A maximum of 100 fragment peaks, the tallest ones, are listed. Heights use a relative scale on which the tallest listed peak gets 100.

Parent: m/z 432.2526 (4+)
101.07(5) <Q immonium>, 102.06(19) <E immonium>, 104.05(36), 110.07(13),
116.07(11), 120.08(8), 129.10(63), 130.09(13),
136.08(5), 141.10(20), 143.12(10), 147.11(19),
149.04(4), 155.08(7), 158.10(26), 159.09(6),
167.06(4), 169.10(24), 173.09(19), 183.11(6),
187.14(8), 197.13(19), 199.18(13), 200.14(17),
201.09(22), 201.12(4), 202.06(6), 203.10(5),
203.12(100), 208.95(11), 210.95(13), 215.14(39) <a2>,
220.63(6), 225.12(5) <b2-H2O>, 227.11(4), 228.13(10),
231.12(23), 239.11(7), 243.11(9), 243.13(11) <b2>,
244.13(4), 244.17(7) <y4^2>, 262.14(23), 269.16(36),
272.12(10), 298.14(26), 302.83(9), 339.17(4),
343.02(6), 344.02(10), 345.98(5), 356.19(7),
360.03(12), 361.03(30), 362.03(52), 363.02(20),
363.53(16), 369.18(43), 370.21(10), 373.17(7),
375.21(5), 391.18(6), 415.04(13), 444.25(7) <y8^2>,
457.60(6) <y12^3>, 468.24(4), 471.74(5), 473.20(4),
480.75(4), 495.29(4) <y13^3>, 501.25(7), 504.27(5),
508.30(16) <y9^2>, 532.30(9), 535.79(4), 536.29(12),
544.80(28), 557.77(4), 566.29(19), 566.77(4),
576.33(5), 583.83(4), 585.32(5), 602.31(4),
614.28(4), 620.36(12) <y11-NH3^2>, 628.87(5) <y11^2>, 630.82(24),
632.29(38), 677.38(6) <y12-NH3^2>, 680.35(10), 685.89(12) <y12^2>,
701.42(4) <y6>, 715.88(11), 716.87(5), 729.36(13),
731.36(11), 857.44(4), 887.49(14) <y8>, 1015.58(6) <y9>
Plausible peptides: {"LELNQIKGEVDRKLA": "probable, 90%"}
PTMs: none
Formula: C75H132N22O24
Monoisotopic mass: 1724.9785 Da
Precursor error: +1.6 ppm
Intensity explained: 13%
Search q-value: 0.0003
Precursor neutral mass: 1724.981 Da

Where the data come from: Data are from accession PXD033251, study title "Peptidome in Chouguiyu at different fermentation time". The specimen is from Siniperca chuatsi. Sample conditions: material: fermented fish (Chouguiyu); treatment: spontaneous fermentation; time: 8 days fermentation; extract: peptide extract (0.01 M HCl, ethanol deproteinised). The peptides under study were measured in the absence of a protease digestion step. Mass spectrometer: Q Exactive HF. Fragmentation method: HCD.